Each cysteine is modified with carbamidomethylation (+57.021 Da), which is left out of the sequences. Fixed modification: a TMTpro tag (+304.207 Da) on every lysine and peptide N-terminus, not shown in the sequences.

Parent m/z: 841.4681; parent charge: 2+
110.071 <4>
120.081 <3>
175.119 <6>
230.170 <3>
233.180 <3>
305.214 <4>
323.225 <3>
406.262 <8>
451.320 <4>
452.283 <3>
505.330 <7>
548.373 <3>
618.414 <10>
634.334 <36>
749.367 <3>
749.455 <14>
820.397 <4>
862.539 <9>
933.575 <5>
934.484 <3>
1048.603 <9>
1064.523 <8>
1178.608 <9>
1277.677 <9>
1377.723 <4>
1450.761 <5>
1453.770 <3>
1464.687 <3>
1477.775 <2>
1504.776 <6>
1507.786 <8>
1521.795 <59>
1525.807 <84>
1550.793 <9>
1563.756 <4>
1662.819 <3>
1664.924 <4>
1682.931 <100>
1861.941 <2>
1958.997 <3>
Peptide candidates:
1. TVLMLADQMISR | very strong
Mods: only the fixed ones
Elemental formula: C66[13C]7H129N17[15N]2O21S2
Monoisotopic mass: 1680.9227 Da
Explained intensity: 26%
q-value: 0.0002
Organism: Rattus norvegicus
Measured neutral mass: 1680.922 Da
Identified fragments: y1 (175.119), intact tag (305.214), b1 (406.262), b2 (505.330), b3 (618.414), y5 (634.334), y6 (749.367), b4 (749.455), y7 (820.397), b5 (862.539), b6 (933.575), b7 (1048.603), y9 (1064.523)

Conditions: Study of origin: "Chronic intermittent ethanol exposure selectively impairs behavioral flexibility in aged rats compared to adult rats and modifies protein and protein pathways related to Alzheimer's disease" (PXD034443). Species of origin: Rattus norvegicus. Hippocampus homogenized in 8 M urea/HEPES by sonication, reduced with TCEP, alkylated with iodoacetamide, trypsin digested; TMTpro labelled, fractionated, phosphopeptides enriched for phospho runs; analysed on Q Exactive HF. Conditions of this sample: material: hippocampus; time: aged (70 weeks old at start); tmt mix: ethanol gavage and water gavage rats; fraction: 16. enzyme=trypsin. Acquisition was done on Q Exactive HF.